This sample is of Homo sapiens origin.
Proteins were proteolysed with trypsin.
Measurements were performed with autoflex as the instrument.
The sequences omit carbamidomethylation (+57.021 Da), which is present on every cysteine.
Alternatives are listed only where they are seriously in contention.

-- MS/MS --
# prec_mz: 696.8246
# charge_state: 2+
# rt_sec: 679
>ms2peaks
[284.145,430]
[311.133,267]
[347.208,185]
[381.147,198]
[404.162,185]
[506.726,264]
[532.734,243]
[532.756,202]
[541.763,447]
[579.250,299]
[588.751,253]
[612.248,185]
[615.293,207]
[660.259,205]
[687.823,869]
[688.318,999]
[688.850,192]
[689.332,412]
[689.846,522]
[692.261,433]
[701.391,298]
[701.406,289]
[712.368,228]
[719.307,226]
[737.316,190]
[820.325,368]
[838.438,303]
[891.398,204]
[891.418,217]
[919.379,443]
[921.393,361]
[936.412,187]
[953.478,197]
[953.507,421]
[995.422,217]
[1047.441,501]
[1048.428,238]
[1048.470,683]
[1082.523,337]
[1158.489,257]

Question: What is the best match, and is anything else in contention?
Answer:
1. YFEDHQVQQAK | 0.99

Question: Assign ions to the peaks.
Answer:
b2 311.133
internal DHQ 381.147
y9-H2O++ 532.756
y9++ 541.763
b9-H2O++ 579.250
y10++ 615.293
p-H2O++ 687.823
p-NH3++ 688.318
b5 692.261
y6 701.391
b6 820.325
y7 838.438
a7 891.398
b7 919.379
y8 953.478
b8 1047.441
y9 1082.523
b9-NH3 1158.489

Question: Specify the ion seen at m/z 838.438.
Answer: You are looking at y7 at m/z 838.438, which corresponds to the last 7 residues (HQVQQAK), charge 1+.

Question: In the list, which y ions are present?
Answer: y6, y7, y8, y9 and y10.

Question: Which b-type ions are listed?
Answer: b2, b5, b6, b7 and b8.